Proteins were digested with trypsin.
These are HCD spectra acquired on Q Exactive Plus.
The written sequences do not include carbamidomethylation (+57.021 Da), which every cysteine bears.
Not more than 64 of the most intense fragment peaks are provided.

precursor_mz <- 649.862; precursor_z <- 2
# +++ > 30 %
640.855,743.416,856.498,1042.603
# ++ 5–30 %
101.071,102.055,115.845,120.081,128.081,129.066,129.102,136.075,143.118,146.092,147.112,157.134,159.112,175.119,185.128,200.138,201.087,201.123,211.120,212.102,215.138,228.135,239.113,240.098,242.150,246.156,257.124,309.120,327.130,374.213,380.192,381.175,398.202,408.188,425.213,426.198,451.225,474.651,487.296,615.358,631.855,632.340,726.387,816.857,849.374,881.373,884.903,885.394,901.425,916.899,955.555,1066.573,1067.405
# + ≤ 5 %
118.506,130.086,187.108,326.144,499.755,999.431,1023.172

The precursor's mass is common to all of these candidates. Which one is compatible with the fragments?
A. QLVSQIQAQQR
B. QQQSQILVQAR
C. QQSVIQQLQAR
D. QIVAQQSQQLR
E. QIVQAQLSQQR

(C)
For the b and y ions, the match counts are 3 for A, 5 for B, 9 for C, 2 for D and 2 for E.

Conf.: confident
Fragment assignments:
p-H2O++ 640.855
y7 856.498
y6 743.416
y9 1042.603
y1 175.119
b2-NH3 240.098
y5 615.358
b3-NH3 327.130
b4-NH3 426.198
a1 101.071
y2 246.156
b2 257.124
y4 487.296
y3 374.213
b2-H2O 239.113
y6-NH3 726.387
int(SV-CO) 159.112
b4-H2O 425.213
int(IQ) 242.150
b3-H2O 326.144
int(SV) 187.108